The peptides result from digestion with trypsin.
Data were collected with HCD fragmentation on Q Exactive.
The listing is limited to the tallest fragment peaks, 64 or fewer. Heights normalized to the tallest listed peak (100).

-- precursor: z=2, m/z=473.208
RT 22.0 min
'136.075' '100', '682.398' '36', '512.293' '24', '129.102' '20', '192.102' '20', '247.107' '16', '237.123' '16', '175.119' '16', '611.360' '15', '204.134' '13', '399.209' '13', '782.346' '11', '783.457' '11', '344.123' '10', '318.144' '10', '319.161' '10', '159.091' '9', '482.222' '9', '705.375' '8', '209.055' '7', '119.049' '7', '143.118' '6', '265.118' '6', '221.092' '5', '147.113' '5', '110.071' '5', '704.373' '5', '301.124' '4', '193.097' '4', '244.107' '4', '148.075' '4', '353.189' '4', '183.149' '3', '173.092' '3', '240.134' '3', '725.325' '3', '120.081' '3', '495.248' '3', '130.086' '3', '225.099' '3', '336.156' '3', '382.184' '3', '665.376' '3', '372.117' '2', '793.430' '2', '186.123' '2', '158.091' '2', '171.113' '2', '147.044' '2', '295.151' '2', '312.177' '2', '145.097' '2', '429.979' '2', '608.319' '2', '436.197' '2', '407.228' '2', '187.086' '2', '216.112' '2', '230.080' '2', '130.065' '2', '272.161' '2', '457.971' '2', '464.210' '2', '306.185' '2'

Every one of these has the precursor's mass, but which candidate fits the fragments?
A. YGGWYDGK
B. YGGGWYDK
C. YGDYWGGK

Option A: YGGWYDGK. Count of matched b and y ions: 7 for A, 4 for B and 5 for C.

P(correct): 0.99
Fragment assignments: 129.102 y1-H2O, 130.086 y1-NH3, 136.075 imm(Y), 147.113 y1, 159.091 imm(W), 186.123 y2-H2O, 193.097 a2, 204.134 y2, 221.092 b2, 319.161 y3, 464.210 y4-H2O, 482.222 y4, 725.325 y6, 782.346 y7